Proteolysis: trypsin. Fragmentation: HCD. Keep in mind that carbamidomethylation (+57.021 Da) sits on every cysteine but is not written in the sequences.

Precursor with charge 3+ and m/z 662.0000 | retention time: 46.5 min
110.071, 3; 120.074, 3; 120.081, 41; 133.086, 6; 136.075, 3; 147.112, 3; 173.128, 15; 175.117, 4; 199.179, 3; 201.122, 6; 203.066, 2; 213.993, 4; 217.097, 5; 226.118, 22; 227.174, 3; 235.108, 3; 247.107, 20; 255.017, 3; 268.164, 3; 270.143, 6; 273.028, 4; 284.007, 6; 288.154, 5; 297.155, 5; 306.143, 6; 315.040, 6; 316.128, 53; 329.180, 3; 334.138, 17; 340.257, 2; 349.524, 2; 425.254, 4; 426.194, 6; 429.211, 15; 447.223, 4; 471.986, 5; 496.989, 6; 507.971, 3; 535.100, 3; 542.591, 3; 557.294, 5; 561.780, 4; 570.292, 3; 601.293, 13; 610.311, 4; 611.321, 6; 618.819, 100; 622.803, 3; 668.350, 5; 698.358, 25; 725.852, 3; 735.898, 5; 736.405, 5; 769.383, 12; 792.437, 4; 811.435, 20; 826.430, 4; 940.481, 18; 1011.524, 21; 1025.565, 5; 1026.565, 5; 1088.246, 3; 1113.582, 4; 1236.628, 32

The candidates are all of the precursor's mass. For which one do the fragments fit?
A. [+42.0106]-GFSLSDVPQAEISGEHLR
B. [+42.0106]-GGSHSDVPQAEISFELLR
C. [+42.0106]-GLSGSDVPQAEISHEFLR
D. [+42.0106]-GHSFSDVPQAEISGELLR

The answer is A, [+42.0106]-GFSLSDVPQAEISGEHLR. Matched b and y ions by option: 15 for A, 1 for B, 1 for C and 1 for D.

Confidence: 99%
Fragment annotation:
m/z 110.071: imm H
m/z 120.081: imm F
m/z 173.128: SL-CO internal
m/z 175.117: y1
m/z 201.122: SL internal
m/z 203.066: SD internal
m/z 217.097: FS-H2O internal
m/z 226.118: PQ internal
m/z 235.108: FS internal
m/z 247.107: b2
m/z 270.143: SLS-H2O internal
m/z 288.154: SLS internal
m/z 297.155: PQA internal
m/z 306.143: a3
m/z 316.128: b3-H2O
m/z 334.138: b3
m/z 425.254: y3
m/z 426.194: PQAE internal
m/z 429.211: b4-H2O
m/z 447.223: b4
m/z 561.780: y10-NH3(2+)
m/z 570.292: y10(2+)
m/z 610.311: y11-NH3(2+)
m/z 611.321: y5
m/z 618.819: y11(2+)
m/z 668.350: y12(2+)
m/z 698.358: y6
m/z 769.383: y14(2+)
m/z 811.435: y7
m/z 940.481: y8
m/z 1011.524: y9
m/z 1236.628: y11